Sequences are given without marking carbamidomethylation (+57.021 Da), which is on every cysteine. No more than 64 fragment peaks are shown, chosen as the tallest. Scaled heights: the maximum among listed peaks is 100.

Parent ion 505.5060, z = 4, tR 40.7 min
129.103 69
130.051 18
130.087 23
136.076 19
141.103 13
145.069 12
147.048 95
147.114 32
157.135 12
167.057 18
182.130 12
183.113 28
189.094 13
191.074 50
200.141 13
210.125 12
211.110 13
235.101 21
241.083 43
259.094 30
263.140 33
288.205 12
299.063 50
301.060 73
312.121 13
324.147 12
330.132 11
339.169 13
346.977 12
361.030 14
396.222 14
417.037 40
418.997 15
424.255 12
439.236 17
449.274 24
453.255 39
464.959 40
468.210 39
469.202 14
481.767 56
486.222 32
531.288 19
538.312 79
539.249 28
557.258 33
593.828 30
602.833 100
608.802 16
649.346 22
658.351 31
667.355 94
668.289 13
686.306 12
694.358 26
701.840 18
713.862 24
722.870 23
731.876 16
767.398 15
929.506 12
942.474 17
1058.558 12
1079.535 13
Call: QVEEAEEEIDRLESSKK [99%]
Monoisotopic mass: 2017.9804 Da | Error: +7.2 ppm | Share of listed intensity explained: 51% | Taxon: Homo sapiens | Measured neutral mass: 2017.995 Da
Annotated peaks:
y1-H2O: 129.103
y1-NH3: 130.087
y1: 147.114
a2: 200.141
b2-H2O: 210.125
b2-NH3: 211.110
int EE-H2O: 241.083
int EE: 259.094
int EEA-H2O: 312.121
int EEA: 330.132
b3-H2O: 339.169
y7²⁺: 424.255
y4: 449.274
b4-H2O: 468.210
y8²⁺: 481.767
b4: 486.222
y9²⁺: 538.312
b5-H2O: 539.249
b5: 557.258
y10-H2O²⁺: 593.828
y10²⁺: 602.833
y11-H2O²⁺: 658.351
y11²⁺: 667.355
b6-H2O: 668.289
b6: 686.306
y12-H2O²⁺: 722.870
y12²⁺: 731.876
y13²⁺: 767.398

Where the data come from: This sample is of Homo sapiens origin. The protein sample was treated with trypsin for digestion. MS2 fragmentation method: HCD.